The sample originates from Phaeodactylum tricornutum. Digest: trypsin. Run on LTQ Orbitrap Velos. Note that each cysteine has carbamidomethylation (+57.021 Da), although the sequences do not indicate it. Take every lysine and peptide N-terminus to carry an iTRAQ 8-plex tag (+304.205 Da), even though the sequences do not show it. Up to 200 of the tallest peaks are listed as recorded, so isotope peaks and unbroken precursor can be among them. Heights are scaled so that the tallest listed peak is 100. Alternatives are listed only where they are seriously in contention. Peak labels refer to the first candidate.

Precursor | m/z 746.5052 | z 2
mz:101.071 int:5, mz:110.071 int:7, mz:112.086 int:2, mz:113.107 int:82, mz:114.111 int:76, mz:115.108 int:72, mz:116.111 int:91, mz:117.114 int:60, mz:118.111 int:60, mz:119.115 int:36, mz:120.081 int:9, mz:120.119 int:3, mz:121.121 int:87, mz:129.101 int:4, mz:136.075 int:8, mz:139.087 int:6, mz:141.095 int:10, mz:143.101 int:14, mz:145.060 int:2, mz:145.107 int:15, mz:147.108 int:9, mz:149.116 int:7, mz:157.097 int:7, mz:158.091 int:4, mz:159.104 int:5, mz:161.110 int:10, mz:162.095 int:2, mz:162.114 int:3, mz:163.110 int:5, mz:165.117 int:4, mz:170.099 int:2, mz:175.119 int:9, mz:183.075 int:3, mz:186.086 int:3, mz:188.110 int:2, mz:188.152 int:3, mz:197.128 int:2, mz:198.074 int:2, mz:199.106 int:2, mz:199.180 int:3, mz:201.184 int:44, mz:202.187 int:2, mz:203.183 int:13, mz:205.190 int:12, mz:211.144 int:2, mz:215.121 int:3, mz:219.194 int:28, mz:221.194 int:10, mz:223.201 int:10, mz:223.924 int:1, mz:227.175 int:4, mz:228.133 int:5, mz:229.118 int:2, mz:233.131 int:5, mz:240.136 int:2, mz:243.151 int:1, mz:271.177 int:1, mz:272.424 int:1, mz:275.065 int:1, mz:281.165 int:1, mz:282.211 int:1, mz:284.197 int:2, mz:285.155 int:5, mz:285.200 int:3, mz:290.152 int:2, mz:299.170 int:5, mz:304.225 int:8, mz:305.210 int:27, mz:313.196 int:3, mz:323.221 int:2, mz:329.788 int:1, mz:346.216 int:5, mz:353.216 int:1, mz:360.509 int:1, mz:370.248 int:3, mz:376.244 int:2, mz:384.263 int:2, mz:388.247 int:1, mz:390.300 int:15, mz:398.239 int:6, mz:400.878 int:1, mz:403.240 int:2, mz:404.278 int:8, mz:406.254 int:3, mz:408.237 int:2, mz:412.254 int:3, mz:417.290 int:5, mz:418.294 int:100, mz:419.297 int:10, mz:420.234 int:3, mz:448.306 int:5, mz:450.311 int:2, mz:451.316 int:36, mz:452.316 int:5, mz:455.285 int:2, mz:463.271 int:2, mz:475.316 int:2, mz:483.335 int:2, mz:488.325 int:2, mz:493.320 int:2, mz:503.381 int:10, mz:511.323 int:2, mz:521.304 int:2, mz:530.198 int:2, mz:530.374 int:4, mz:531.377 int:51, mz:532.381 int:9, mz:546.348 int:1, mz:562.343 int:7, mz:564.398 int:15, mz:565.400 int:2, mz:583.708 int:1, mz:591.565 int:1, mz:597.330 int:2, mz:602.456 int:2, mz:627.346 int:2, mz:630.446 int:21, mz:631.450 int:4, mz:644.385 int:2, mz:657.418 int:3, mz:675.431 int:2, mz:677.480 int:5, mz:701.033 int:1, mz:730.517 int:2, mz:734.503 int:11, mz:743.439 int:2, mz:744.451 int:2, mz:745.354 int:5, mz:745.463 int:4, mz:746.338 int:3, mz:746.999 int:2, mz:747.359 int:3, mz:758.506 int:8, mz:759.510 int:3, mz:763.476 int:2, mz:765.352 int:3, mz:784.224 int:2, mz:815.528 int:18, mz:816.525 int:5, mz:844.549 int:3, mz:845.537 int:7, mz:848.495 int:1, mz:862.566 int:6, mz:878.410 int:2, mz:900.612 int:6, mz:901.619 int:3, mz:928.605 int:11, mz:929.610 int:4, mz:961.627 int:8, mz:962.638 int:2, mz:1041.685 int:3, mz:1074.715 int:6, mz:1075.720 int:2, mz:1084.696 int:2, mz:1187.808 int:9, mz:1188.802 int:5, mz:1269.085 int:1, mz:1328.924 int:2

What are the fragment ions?
451.316	y1
564.398	y2
677.480	y3
734.503	y4
862.566	y5
961.627	y6
1074.715	y7
418.294	b1
531.377	b2
630.446	b3
758.506	b4
815.528	b5
928.605	b6
1041.685	b7
845.537	y5-NH3
390.300	a1
503.381	a2
602.456	a3
900.612	a6
158.091	internal QG-CO
186.086	internal QG
199.180	internal LI-CO
227.175	internal LI
228.133	internal VQ
284.197	internal GLI
285.155	internal VQG
299.170	internal QGL
398.239	internal IVQG
412.254	internal QGLI
101.071	Imm-Q
305.210	cleaved tag
113.107	reporter ion
114.111	reporter ion
115.108	reporter ion
116.111	reporter ion
117.114	reporter ion
118.111	reporter ion
119.115	reporter ion
120.119	reporter ion
121.121	reporter ion
419.297	b1 M+1
452.316	y1 M+1
532.381	b2 M+1
565.400	y2 M+1
631.450	b3 M+1
759.510	b4 M+1
816.525	b5 M+1
901.619	a6 M+1
929.610	b6 M+1
962.638	y6 M+1
1075.720	y7 M+1

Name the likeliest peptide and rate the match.
LIVQGLIK (99%)

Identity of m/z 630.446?
The signal at m/z 630.446 corresponds to b3, namely the first 3 residues (LIV), charge 1+.

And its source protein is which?
Uncharacterized protein (PTTT1_LOCUS41998, A0A8J9SC95), residues 85 to 92.

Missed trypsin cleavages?
None present.

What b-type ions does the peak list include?
b1, b2, b3, b4, b5, b6 and b7.